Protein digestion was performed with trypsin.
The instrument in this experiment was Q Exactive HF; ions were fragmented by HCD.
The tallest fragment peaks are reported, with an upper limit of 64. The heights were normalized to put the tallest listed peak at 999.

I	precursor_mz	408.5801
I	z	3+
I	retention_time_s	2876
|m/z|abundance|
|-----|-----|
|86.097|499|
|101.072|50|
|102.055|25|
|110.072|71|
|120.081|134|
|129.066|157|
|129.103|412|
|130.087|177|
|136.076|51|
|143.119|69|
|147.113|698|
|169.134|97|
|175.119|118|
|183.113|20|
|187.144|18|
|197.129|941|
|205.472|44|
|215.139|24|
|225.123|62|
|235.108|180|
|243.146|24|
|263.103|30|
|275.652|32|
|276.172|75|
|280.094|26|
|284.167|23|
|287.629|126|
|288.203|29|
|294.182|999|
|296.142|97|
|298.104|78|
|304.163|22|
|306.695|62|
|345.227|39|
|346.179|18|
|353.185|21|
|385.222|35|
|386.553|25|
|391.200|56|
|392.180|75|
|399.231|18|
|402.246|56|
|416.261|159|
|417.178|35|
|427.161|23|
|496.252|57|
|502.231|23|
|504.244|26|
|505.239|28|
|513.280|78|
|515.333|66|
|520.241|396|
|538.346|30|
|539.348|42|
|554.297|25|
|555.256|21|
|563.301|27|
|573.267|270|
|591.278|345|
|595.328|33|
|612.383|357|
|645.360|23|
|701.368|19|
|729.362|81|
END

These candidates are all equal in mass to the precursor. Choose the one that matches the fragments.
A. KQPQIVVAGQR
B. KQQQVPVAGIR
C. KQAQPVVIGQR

B, sequence KQQQVPVAGIR. The matched b and y ions number 1 for A, 9 for B and 1 for C.

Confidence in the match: very high, 99%
Fragment ions:
86.097: immonium L/I
101.072: immonium Q
175.119: y(1)+
288.203: y(2)+
306.695: y(6)++
345.227: y(3)+
385.222: b(3)+
399.231: y(4)-NH3+
416.261: y(4)+
496.252: b(4)-NH3+
513.280: b(4)+
515.333: y(5)+
595.328: b(5)-NH3+
612.383: y(6)+